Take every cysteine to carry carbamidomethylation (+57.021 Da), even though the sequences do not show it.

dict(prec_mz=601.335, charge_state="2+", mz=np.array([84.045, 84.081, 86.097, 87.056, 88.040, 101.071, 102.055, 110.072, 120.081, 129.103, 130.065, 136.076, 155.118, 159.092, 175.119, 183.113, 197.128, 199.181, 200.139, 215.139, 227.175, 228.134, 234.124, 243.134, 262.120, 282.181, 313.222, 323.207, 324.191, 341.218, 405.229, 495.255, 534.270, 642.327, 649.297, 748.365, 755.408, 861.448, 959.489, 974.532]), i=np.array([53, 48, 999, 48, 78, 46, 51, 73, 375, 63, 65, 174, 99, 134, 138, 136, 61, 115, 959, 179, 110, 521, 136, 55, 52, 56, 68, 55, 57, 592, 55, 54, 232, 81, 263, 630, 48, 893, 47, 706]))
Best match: NLLLVDEVMR 99%
Chemical formula: C52H92N14O16S | Calculated monoisotopic mass: 1200.6536 Da | Explained intensity: 77% | Bonds covered: 7 of 9 | Source protein: Uncharacterized protein (NEMVEDRAFT_v1g160314, A7RLY5) | Location: 516-525 | Organism: Nematostella vectensis | Order not fixed by the main ion series: N1-L2, V8-M9
Identified fragments: 84.045 [E-H2O immonium], 86.097 [L/I immonium], 87.056 [a1], 88.040 [D immonium], 102.055 [E immonium], 175.119 [y1], 199.181 [LL-CO internal], 200.139 [a2], 227.175 [LL internal], 228.134 [b2], 313.222 [a3], 323.207 [b3-H2O], 324.191 [b3-NH3], 341.218 [b3], 405.229 [y3], 534.270 [y4], 649.297 [y5], 748.365 [y6], 861.448 [y7], 974.532 [y8]

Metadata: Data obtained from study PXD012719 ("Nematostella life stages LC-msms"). The sample originates from Nematostella vectensis. The proteins underwent trypsin digestion. Analysis was carried out on Q Exactive. The peak lists were processed by MaxQuant, which moves fragments of known charge to their 1+ m/z.